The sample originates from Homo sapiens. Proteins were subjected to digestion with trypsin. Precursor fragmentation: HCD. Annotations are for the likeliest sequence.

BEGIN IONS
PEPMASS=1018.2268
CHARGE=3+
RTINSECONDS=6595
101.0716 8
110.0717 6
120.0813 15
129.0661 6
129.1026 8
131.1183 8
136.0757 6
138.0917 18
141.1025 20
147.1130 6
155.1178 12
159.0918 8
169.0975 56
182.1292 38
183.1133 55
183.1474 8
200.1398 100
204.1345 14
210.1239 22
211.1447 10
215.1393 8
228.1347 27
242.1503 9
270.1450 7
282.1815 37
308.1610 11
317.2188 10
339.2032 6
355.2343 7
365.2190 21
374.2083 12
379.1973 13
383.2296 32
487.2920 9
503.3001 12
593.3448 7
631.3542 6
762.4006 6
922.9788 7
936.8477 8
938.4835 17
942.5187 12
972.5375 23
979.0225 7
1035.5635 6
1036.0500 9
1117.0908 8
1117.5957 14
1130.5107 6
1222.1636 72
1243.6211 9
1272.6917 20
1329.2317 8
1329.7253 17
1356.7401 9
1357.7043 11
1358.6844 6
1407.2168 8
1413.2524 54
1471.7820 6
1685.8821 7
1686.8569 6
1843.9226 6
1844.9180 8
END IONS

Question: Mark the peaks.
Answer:
101.0716 → a_1
129.1026 → y_1-H2O
136.0757 → imm(Y)
141.1025 → PA-CO internal
147.1130 → y_1
159.0918 → imm(W)
169.0975 → PA internal
200.1398 → a_2
204.1345 → y_2
210.1239 → b_2-H2O
211.1447 → PL internal
215.1393 → LT internal
228.1347 → b_2
282.1815 → PAL internal
308.1610 → b_3-NH3
317.2188 → y_3
374.2083 → PLY internal
379.1973 → b_4-NH3
383.2296 → PALT internal
487.2920 → PLYL internal
503.3001 → y_4
631.3542 → y_5
762.4006 → y_6
942.5187 → y_25³⁺
972.5375 → y_8
979.0225 → y_17²⁺
1035.5635 → y_18²⁺
1117.0908 → y_19²⁺
1117.5957 → y_19²⁺ iso1
1222.1636 → y_21²⁺
1272.6917 → y_22²⁺
1329.2317 → y_23²⁺
1329.7253 → y_23²⁺ iso1
1356.7401 → y_11
1413.2524 → y_25²⁺
1685.8821 → y_14
1843.9226 → y_16
1844.9180 → y_16 iso1

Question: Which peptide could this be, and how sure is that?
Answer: QVPALTPLYLLSAAEEIRDPLMQWLGK
Probability: 0.99
Close rivals: none